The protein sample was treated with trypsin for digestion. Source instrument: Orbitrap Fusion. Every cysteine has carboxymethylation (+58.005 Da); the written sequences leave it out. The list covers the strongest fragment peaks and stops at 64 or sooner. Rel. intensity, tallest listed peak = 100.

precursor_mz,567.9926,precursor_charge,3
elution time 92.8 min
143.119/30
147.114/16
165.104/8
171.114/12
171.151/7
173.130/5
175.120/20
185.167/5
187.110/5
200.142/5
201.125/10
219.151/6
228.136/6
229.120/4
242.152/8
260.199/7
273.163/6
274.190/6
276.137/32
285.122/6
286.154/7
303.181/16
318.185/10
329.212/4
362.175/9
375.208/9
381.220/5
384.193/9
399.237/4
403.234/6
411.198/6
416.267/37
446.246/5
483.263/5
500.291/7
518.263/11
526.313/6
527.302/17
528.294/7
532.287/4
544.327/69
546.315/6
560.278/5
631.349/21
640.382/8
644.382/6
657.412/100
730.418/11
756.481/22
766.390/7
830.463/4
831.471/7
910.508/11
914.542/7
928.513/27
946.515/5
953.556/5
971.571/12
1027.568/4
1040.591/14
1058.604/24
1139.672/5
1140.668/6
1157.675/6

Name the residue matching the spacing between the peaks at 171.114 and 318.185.
The difference is 147.071, which corresponds to phenylalanine (F), residue mass 147.068.

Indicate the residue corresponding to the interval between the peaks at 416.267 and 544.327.
It works out to 128.060, which fits glutamine (Q) (residue mass 128.059).

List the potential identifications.
GLFQVVSGGTVLQLQR (prob. 0.99)

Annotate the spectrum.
{"143.119": "a2", "171.114": "b2", "173.130": "internal TV-CO", "175.120": "y1", "187.110": "internal VS", "200.142": "internal QV-CO", "201.125": "internal TV", "228.136": "internal QV", "242.152": "internal LQ", "276.137": "internal FQ", "286.154": "y2-NH3", "303.181": "y2", "318.185": "b3", "329.212": "y5++", "375.208": "internal FQV", "399.237": "y3-NH3", "416.267": "y3", "446.246": "b4", "526.313": "y4-H2O", "527.302": "b5-H2O", "528.294": "b5-NH3", "544.327": "y4", "640.382": "y5-NH3", "644.382": "b6", "657.412": "y5", "756.481": "y6", "914.542": "y8", "946.515": "b10", "953.556": "y9-H2O", "971.571": "y9", "1027.568": "b11-H2O", "1040.591": "y10-H2O", "1058.604": "y10", "1139.672": "y11-H2O", "1140.668": "b12-H2O", "1157.675": "y11"}
Further peaks fit a co-eluting peptide: AVFVDLEPTVIDEVR, charge 3, m/z 567.97; its peaks: y2 274.190, y3 403.234, y4 518.263, y5 631.349, y6 730.418, y7 831.471